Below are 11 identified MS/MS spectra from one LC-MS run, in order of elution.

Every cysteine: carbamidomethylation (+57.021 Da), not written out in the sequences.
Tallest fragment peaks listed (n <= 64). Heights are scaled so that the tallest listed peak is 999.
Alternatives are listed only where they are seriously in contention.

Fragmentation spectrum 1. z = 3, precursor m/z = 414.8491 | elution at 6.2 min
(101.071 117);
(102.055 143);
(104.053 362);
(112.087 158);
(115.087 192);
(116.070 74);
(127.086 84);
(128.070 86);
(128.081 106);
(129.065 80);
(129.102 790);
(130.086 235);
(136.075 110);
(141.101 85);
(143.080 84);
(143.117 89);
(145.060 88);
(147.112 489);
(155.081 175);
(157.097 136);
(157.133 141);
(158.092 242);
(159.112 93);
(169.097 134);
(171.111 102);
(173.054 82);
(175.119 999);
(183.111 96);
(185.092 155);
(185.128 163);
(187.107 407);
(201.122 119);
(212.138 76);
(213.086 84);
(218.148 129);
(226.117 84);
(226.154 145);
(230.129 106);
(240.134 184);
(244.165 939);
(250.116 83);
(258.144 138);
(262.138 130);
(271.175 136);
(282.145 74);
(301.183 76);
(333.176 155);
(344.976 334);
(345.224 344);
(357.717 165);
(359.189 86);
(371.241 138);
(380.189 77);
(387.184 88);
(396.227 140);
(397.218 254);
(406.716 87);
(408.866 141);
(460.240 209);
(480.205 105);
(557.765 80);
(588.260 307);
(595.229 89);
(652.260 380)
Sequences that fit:
#1 TKETMGDM(ox)ADK (99%)
Share of listed intensity explained: 30%; Bond coverage: 8 of 10; Precursor neutral mass: 1241.525 Da
Annotated peaks:
- imm E, 102.055
- imm M, 104.053
- y1-H2O, 129.102
- y1-NH3, 130.086
- y1, 147.112
- b2-H2O, 212.138
- y2, 262.138
- y3, 333.176
- b3, 359.189
- b4, 460.240
- y4, 480.205
- y6-CH4SO, 588.260
- y5, 595.229
- y6, 652.260

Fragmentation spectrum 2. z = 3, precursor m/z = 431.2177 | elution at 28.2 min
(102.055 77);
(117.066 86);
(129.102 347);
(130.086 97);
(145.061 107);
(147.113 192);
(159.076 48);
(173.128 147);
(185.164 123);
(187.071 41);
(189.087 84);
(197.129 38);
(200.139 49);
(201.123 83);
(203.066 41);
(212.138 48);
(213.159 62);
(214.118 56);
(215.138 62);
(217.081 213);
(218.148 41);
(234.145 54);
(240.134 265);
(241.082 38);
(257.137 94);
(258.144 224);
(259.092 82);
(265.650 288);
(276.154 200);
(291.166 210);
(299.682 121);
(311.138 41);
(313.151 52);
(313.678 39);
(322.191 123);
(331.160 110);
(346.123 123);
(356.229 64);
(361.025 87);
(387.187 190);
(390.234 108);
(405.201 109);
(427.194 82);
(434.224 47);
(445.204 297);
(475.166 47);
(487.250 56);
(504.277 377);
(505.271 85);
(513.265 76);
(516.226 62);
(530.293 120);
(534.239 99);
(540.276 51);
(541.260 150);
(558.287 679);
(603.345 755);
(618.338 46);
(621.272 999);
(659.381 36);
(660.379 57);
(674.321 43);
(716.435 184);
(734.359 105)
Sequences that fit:
#1 SDKNILSEEEK (99%)
Share of listed intensity explained: 57%; Bond coverage: 9 of 10; Precursor neutral mass: 1290.631 Da
Annotated peaks:
- imm E, 102.055
- y1-H2O, 129.102
- y1-NH3, 130.086
- y1, 147.113
- internal-LS-CO, 173.128
- internal-SE-CO, 189.087
- internal-LS, 201.123
- b2, 203.066
- internal-SE, 217.081
- internal-EE-H2O, 241.082
- y2-H2O, 258.144
- internal-EE, 259.092
- y2, 276.154
- y5++, 311.138
- b3-H2O, 313.151
- b3, 331.160
- internal-SEE, 346.123
- internal-KNI, 356.229
- y3-H2O, 387.187
- y3, 405.201
- b4-H2O, 427.194
- b4, 445.204
- internal-SEEE, 475.166
- y4-H2O, 516.226
- a5, 530.293
- y4, 534.239
- b5-H2O, 540.276
- b5-NH3, 541.260
- b5, 558.287
- y5, 621.272
- y6, 734.359

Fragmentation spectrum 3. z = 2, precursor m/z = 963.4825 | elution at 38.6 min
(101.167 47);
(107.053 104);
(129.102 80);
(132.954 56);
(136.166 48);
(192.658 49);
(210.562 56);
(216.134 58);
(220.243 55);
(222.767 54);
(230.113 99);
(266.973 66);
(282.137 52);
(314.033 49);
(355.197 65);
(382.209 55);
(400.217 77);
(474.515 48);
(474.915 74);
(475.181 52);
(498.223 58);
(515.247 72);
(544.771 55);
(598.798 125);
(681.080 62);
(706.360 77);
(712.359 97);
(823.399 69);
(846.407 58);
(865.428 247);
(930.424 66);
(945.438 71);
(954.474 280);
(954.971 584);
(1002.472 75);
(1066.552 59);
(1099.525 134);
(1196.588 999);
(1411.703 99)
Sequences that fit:
#1 QTAVDSKPPGVSEESAAPR (90%)
Share of listed intensity explained: 65%; Bond coverage: 7 of 18; Precursor neutral mass: 1924.950 Da
Annotated peaks:
- internal-SK, 216.134
- b2, 230.113
- b4-H2O, 382.209
- b4, 400.217
- b5-NH3, 498.223
- b5, 515.247
- y12++, 598.798
- y14++, 706.360
- b7-H2O, 712.359
- y8, 846.407
- precursor-H2O++, 954.474
- precursor-NH3++, 954.971
- y10, 1002.472
- y11, 1099.525
- y12, 1196.588
- y14, 1411.703

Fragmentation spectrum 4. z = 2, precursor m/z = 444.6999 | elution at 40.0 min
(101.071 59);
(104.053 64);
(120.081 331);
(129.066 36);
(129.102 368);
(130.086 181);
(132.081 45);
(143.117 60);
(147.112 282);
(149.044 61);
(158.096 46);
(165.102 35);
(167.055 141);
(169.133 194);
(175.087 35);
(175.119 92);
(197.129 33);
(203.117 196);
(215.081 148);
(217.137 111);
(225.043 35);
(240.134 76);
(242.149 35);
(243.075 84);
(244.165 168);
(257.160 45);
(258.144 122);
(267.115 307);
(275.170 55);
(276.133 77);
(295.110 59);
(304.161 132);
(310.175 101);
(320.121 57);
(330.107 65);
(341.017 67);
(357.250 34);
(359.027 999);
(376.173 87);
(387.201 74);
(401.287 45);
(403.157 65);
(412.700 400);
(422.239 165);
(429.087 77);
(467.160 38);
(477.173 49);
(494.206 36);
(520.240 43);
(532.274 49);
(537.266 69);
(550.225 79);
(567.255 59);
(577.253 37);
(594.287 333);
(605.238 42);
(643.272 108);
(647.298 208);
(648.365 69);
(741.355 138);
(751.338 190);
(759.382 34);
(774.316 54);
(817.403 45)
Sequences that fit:
#1 M(ox)FGDFQK (99%)
Share of listed intensity explained: 42%; Bond coverage: 6 of 6; Precursor neutral mass: 887.385 Da
Annotated peaks:
- imm Q, 101.071
- imm M, 104.053
- imm F, 120.081
- y1-H2O, 129.102
- y1-NH3, 130.086
- y1, 147.112
- y2-H2O, 257.160
- y2-NH3, 258.144
- a2, 267.115
- y2, 275.170
- b2, 295.110
- internal-FGD, 320.121
- precursor-CH4SO++, 412.700
- y3, 422.239
- b4, 467.160
- y4-NH3, 520.240
- y4, 537.266
- b5-CH4SO, 550.225
- y5, 594.287
- y6, 741.355

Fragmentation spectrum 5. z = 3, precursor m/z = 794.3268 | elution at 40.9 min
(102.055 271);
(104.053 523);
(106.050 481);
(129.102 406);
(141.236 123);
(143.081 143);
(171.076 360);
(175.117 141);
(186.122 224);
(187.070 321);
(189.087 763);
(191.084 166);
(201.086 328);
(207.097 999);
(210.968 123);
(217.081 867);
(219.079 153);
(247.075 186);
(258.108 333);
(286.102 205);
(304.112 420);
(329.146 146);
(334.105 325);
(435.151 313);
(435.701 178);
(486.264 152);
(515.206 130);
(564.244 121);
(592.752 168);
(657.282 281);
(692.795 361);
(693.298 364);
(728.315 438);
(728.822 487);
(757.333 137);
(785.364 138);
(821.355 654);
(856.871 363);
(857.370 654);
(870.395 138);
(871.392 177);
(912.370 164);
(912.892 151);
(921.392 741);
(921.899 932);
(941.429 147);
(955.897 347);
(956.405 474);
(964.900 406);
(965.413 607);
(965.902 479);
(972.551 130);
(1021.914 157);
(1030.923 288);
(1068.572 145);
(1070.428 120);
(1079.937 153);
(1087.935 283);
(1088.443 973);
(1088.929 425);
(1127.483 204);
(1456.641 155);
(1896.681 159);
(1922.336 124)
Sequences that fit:
#1 GKKGDGPDDAGEGEAAGEAESMDTS (99%)
Share of listed intensity explained: 73%; Bond coverage: 15 of 24; Precursor neutral mass: 2379.959 Da
Annotated peaks:
- imm E, 102.055
- imm M, 104.053
- y1, 106.050
- internal-AA, 143.081
- b2, 186.122
- internal-DA, 187.070
- y2-H2O, 189.087
- internal-SM-CO, 191.084
- internal-EA, 201.086
- y2, 207.097
- internal-ES, 217.081
- internal-SM, 219.079
- internal-MD, 247.075
- internal-AGE, 258.108
- y3-H2O, 304.112
- internal-GEAA, 329.146
- internal-SMD, 334.105
- y4-H2O, 435.151
- b9++, 435.701
- b5, 486.264
- b12++, 564.244
- b13++, 592.752
- b14++, 657.282
- b15++, 692.795
- b15++ isotope, 693.298
- b16++, 728.315
- b16++ isotope, 728.822
- b18++, 821.355
- b19++, 856.871
- b19++ isotope, 857.370
- b9, 870.395
- b20-H2O++, 912.370
- b20-NH3++, 912.892
- b20++, 921.392
- b20++ isotope, 921.899
- b10, 941.429
- b21-H2O++, 955.897
- b21-NH3++, 956.405
- b21++, 964.900
- b22-NH3++, 1021.914
- b23++, 1087.935
- b12, 1127.483

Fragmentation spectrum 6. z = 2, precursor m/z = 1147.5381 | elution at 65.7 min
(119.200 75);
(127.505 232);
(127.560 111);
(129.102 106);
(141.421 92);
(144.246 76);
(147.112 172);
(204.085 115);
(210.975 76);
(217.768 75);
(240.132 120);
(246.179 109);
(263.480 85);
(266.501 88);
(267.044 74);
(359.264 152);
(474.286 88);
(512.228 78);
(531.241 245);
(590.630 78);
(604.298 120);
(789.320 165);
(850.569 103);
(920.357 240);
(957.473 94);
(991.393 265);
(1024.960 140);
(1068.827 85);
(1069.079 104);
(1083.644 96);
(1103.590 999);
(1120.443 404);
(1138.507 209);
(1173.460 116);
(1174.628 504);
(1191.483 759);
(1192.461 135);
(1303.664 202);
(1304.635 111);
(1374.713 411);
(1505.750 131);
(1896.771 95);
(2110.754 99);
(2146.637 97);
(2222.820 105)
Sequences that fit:
#1 KESADEEMAEAPSSSGTIDLVK (90%)
Share of listed intensity explained: 66%; Bond coverage: 10 of 21; Precursor neutral mass: 2293.062 Da
Annotated peaks:
- y1-H2O, 129.102
- y1, 147.112
- b2-H2O, 240.132
- y2, 246.179
- y3, 359.264
- y4, 474.286
- b5, 531.241
- b7, 789.320
- b8, 920.357
- b9, 991.393
- b20++, 1024.960
- y11, 1103.590
- b10, 1120.443
- b11-H2O, 1173.460
- y12, 1174.628
- b11, 1191.483
- y13, 1303.664
- y14, 1374.713
- y15, 1505.750

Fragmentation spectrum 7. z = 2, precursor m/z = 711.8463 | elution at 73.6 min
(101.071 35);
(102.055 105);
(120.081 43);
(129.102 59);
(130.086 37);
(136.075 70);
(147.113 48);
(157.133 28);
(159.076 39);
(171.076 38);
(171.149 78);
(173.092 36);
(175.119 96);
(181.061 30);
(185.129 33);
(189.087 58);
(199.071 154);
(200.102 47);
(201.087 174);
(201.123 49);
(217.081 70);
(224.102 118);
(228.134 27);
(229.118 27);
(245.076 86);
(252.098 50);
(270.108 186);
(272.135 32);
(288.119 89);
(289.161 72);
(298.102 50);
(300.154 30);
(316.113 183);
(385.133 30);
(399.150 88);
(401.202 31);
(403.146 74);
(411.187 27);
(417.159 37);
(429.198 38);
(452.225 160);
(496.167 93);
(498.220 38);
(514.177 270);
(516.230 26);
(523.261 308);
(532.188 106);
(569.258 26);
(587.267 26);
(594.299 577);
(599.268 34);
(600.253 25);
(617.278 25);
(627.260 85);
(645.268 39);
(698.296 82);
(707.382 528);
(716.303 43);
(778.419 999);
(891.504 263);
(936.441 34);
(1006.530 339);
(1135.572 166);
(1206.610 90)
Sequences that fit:
#1 ESAEDIALAAYNR (99%)
Share of listed intensity explained: 86%; Bond coverage: 11 of 12; Precursor neutral mass: 1421.678 Da
Annotated peaks:
- a1, 102.055
- imm Y, 136.075
- internal-IA-CO, 157.133
- internal-SA, 159.076
- internal-AE-CO, 173.092
- y1, 175.119
- internal-IA, 185.129
- a2, 189.087
- b2-H2O, 199.071
- internal-AE, 201.087
- internal-DI-CO, 201.123
- b2, 217.081
- internal-DI, 229.118
- internal-ED, 245.076
- b3-H2O, 270.108
- y2-NH3, 272.135
- b3, 288.119
- y2, 289.161
- internal-AED-H2O, 298.102
- internal-DIA, 300.154
- internal-AED, 316.113
- b4-H2O, 399.150
- internal-SAED, 403.146
- b4, 417.159
- internal-AEDI, 429.198
- y3, 452.225
- b5-H2O, 514.177
- y4, 523.261
- b5, 532.188
- y5, 594.299
- a6, 617.278
- b6-H2O, 627.260
- b6, 645.268
- b7-H2O, 698.296
- y6, 707.382
- b7, 716.303
- y7, 778.419
- y8, 891.504
- y9, 1006.530
- y10, 1135.572
- y11, 1206.610

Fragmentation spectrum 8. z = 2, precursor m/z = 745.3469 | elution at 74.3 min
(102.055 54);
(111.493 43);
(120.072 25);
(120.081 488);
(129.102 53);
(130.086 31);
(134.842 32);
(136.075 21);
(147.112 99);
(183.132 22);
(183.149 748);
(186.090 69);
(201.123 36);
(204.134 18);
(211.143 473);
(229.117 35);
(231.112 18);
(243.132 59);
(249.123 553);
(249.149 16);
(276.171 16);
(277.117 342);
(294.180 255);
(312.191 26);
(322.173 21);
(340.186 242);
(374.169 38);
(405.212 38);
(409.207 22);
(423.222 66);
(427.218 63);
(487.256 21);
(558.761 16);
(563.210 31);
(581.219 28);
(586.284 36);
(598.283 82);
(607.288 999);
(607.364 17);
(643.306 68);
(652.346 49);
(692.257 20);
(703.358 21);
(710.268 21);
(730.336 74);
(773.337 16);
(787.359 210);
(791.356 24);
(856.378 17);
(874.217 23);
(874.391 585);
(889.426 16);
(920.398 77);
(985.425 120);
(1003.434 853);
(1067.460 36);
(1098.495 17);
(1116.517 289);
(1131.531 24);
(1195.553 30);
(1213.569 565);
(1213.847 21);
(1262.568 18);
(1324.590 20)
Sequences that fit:
#1 FEPLESGSGYEFK (99%)
Share of listed intensity explained: 91%; Bond coverage: 11 of 12; Precursor neutral mass: 1488.679 Da
Annotated peaks:
- imm E, 102.055
- imm F, 120.081
- y1-H2O, 129.102
- y1-NH3, 130.086
- imm Y, 136.075
- y1, 147.112
- internal-PL-CO, 183.149
- internal-PL, 211.143
- internal-LE, 243.132
- a2, 249.123
- y2-H2O, 276.171
- b2, 277.117
- y2, 294.180
- internal-EPL-H2O, 322.173
- internal-EPL, 340.186
- b3, 374.169
- y3-H2O, 405.212
- y3, 423.222
- internal-PLES, 427.218
- b4, 487.256
- y10++, 558.761
- y4, 586.284
- b5-H2O, 598.283
- y11++, 607.288
- y5, 643.306
- y6, 730.336
- y7, 787.359
- y8-H2O, 856.378
- y8, 874.391
- y9-H2O, 985.425
- y9, 1003.434
- b10, 1067.460
- y10, 1116.517
- y11-H2O, 1195.553
- y11, 1213.569
- y12-H2O, 1324.590

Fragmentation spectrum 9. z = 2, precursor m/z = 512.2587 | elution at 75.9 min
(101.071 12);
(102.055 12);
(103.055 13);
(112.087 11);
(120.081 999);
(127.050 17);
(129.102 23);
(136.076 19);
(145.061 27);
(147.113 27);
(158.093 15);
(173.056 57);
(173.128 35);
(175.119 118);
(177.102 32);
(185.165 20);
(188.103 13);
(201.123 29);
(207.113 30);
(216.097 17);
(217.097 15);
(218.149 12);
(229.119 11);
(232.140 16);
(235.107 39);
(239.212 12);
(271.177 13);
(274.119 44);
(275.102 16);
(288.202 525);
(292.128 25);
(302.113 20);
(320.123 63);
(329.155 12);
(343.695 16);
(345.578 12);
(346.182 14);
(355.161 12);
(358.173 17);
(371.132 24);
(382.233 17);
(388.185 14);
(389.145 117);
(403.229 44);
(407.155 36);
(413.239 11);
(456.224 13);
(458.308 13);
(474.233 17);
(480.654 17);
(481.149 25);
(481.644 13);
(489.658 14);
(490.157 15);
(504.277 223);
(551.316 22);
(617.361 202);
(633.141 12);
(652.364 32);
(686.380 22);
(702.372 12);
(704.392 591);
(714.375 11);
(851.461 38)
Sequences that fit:
#1 DGFSITDIR (99%)
Share of listed intensity explained: 84%; Bond coverage: 7 of 8; Precursor neutral mass: 1022.503 Da
Annotated peaks:
- imm R-NH3, 112.087
- imm F, 120.081
- a2, 145.061
- y1-NH3, 158.093
- b2, 173.056
- internal-SI-CO, 173.128
- y1, 175.119
- internal-SI, 201.123
- internal-FS-CO, 207.113
- internal-FS-H2O, 217.097
- internal-DI, 229.119
- internal-FS, 235.107
- y2-NH3, 271.177
- y2, 288.202
- a3, 292.128
- b3-H2O, 302.113
- b3, 320.123
- y6-H2O++, 343.695
- b4-H2O, 389.145
- y3, 403.229
- b4, 407.155
- y4, 504.277
- y5, 617.361
- y6-H2O, 686.380
- y6, 704.392
- y7, 851.461

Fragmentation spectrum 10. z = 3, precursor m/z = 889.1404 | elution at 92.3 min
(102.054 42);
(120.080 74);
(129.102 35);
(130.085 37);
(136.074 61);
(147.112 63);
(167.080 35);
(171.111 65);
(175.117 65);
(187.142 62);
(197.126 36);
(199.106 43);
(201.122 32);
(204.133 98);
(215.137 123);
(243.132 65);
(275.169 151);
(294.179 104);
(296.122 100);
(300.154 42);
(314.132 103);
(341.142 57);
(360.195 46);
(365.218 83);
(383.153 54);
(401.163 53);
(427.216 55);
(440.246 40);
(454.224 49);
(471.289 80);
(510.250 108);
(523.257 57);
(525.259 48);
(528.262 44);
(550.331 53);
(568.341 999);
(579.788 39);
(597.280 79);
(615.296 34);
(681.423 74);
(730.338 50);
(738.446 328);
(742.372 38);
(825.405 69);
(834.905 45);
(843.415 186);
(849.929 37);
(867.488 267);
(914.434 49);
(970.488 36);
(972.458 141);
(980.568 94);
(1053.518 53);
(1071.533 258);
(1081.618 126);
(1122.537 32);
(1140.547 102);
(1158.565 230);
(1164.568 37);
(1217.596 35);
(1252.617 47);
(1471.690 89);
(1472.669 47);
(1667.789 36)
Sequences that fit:
#1 TPPTTTMLEVSPSEITLEGLPPVAGK (99%)
Share of listed intensity explained: 77%; Bond coverage: 17 of 25; Precursor neutral mass: 2664.399 Da
Annotated peaks:
- imm E, 102.054
- y1-H2O, 129.102
- y1-NH3, 130.085
- y1, 147.112
- a2, 171.111
- internal-IT-CO, 187.142
- internal-PV, 197.126
- b2, 199.106
- y2, 204.133
- internal-IT, 215.137
- internal-LE, 243.132
- y3, 275.169
- internal-PPV, 294.179
- internal-PSE-H2O, 296.122
- internal-PTT, 300.154
- internal-PSE, 314.132
- internal-GLPP, 365.218
- internal-SPSE, 401.163
- internal-PSEI, 427.216
- y5, 471.289
- internal-PSEIT, 528.262
- y6, 568.341
- y7, 681.423
- b7, 730.338
- y8, 738.446
- b8-H2O, 825.405
- b8, 843.415
- y9, 867.488
- b9, 972.458
- y10, 980.568
- b10-H2O, 1053.518
- b10, 1071.533
- y11, 1081.618
- b11-H2O, 1140.547
- b11, 1158.565
- b14, 1471.690

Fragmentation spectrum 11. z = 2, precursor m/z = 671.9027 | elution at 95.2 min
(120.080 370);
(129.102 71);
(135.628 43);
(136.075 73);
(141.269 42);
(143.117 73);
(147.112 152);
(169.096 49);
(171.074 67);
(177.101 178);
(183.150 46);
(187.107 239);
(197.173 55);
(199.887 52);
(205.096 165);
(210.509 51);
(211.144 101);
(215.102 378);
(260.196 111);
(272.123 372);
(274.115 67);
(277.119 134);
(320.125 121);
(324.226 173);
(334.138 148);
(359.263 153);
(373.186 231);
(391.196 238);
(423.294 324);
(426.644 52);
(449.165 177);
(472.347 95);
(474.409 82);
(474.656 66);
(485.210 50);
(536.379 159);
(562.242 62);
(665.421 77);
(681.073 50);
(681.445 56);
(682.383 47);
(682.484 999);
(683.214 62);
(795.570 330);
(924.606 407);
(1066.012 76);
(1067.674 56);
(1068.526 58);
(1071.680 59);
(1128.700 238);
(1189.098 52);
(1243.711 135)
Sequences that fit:
#1 VDGFEIPLIVIK (99%)
Share of listed intensity explained: 74%; Bond coverage: 9 of 11; Precursor neutral mass: 1341.791 Da
Annotated peaks:
- imm F, 120.080
- y1-H2O, 129.102
- y1, 147.112
- internal-GF-CO, 177.101
- internal-IP-CO, 183.150
- a2, 187.107
- internal-GF, 205.096
- internal-IP, 211.144
- b2, 215.102
- y2, 260.196
- b3, 272.123
- internal-FE, 277.119
- internal-DGF, 320.125
- internal-IPL, 324.226
- internal-GFE, 334.138
- y3, 359.263
- internal-PLIV, 423.294
- internal-DGFE, 449.165
- y4, 472.347
- internal-PLIVI, 536.379
- y6, 682.484
- y7, 795.570
- y8, 924.606
- y9, 1071.680
- y10, 1128.700

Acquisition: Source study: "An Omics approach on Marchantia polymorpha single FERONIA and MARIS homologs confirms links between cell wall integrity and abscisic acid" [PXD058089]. Species of origin: Marchantia polymorpha. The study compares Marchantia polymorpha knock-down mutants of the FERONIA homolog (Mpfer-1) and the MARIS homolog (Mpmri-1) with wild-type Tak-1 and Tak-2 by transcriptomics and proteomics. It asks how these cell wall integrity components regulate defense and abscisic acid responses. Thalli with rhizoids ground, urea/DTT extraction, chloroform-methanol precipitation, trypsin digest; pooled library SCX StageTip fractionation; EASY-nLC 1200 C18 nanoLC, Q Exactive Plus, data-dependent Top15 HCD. The sample: run type: fraction series; material: thallus with rhizoids; pooled conditions: Tak-1, Tak-2, Mpfer-1, Mpmri-1; extract: strong cation exchange fractionation; fraction: SCX fraction 5. Protease: trypsin. Acquisition: HCD on Q Exactive Plus.